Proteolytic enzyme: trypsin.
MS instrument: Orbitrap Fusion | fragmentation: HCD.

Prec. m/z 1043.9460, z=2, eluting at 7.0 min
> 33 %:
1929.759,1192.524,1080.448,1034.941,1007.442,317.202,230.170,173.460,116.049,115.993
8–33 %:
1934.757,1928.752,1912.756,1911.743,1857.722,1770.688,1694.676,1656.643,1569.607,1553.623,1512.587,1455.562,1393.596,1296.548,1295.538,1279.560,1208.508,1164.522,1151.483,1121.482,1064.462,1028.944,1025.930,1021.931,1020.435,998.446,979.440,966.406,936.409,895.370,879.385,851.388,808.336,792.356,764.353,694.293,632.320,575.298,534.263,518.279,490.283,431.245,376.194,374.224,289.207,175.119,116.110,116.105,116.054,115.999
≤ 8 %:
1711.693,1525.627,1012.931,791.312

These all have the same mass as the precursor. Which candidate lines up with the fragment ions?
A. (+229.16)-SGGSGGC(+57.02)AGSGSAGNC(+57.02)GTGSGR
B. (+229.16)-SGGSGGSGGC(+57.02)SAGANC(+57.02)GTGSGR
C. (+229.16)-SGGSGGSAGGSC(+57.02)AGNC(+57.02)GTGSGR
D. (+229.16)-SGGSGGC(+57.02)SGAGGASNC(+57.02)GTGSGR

The answer is D. Counting the matched b and y ions gives 28 for A, 27 for B, 23 for C and 34 for D.

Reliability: 99%
Interpreted peaks:
y1: 175.12
whole tag: 230.17
a1: 289.21
b1: 317.20
b2: 374.22
y4: 376.19
b3: 431.25
a4: 490.28
b4: 518.28
y6: 534.26
b5: 575.30
b6: 632.32
y7: 694.29
a7: 764.35
y8-NH3: 791.31
b7: 792.36
y8: 808.34
a8: 851.39
b8: 879.39
y9: 895.37
b9: 936.41
y10: 966.41
a10: 979.44
b10: 1007.44
precursor-H2O++: 1034.94
b11: 1064.46
y12: 1080.45
b12: 1121.48
y13: 1151.48
a13: 1164.52
b13: 1192.52
y14: 1208.51
b14: 1279.56
y15: 1295.54
y15 isotope: 1296.55
b15: 1393.60
y16: 1455.56
y17: 1512.59
a16: 1525.63
b16: 1553.62
y18: 1569.61
y19: 1656.64
b18-NH3: 1694.68
b18: 1711.69
y21: 1770.69
b21: 1912.76